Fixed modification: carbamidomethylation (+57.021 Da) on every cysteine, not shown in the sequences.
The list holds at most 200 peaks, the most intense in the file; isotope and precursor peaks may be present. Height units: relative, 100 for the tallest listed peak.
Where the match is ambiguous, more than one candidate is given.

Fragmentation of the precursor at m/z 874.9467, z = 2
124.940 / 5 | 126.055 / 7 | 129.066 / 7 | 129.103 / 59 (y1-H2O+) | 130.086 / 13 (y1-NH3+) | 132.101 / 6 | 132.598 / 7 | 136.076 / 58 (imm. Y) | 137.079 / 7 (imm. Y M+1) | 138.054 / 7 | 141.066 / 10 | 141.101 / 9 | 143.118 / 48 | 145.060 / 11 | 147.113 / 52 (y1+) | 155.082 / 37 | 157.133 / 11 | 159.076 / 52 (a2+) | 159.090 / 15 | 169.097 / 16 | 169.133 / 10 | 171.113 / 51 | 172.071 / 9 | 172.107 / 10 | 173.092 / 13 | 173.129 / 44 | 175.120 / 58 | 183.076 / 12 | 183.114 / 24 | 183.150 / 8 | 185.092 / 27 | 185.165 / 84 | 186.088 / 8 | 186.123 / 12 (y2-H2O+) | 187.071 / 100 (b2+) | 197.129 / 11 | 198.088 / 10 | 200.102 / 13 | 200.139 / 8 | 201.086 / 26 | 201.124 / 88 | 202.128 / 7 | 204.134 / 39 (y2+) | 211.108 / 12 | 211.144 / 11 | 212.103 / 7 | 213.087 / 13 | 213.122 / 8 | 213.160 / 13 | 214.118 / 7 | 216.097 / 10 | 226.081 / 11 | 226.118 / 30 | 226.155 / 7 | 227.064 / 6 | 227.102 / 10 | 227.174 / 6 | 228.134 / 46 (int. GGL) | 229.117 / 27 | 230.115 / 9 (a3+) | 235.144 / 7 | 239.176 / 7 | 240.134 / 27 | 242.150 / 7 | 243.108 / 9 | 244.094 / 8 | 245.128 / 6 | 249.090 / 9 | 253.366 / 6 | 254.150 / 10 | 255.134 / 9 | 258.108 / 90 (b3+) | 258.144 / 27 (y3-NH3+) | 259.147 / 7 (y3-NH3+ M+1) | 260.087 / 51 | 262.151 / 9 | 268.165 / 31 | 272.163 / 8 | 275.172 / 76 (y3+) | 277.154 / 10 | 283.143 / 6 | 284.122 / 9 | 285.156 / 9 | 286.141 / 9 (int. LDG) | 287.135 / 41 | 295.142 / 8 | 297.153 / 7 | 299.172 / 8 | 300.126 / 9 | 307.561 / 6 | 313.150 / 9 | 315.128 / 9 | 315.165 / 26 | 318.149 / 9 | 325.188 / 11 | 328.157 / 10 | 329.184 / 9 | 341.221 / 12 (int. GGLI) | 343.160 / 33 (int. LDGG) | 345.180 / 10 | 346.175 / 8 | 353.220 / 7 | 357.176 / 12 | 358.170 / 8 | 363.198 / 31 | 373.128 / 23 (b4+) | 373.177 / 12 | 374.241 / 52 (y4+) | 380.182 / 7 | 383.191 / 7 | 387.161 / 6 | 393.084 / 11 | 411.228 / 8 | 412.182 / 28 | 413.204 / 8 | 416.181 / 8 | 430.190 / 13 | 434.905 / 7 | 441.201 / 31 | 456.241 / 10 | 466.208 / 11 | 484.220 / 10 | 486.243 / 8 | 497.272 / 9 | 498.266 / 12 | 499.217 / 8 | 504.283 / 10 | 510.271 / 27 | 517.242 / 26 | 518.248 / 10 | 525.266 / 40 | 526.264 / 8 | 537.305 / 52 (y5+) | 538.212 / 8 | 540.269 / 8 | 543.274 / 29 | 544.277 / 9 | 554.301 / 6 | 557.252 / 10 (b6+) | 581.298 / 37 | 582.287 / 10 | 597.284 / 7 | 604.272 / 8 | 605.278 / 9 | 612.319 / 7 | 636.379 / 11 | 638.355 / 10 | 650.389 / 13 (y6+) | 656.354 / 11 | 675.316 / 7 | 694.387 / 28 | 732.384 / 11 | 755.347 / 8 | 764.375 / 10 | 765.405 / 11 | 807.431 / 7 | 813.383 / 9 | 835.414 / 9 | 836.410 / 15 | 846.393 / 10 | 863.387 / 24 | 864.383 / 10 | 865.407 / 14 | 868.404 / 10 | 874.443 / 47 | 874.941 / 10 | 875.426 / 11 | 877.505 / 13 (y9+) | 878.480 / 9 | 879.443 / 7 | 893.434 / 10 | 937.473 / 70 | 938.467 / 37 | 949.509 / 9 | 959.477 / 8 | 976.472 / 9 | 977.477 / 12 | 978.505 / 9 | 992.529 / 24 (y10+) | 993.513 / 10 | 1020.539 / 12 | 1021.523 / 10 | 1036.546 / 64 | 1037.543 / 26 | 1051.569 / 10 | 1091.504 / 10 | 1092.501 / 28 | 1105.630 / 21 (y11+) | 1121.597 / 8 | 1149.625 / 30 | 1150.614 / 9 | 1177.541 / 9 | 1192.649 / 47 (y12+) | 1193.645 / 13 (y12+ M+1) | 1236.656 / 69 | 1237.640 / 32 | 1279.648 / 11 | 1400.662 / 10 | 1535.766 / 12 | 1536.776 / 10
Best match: GEADALSLDGGLIYVAGK [99%]
Modified residues: none | Formula: C77H125N19O27 | Theoretical neutral mass: 1747.8992 Da | Error: -11.6 ppm | Bond coverage: 13 of 17 | Species: Felis catus | Observed mass: 1747.879 Da | Residues the ladder does not order: G1-E2, A5-L6, G10-L12
Apparently also in the isolation window: LGISGDIDLTSASHTM[Oxidation]I (2+, m/z 873.92): 132.101 -> y1+; 171.113 -> b2+; 380.182 -> y3+; 517.242 -> y4+; 543.274 -> b6+; 604.272 -> y5+; 675.316 -> y6+; 863.387 -> y8+; 976.472 -> y9+; 1091.504 -> y10+

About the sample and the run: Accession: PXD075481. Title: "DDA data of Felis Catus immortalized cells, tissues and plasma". The sample derives from Felis catus. Sample conditions: material: brain tissue; health: healthy. The proteins were cleaved with trypsin. The fragmentation method was HCD, and the measurements were made on Q Exactive HF.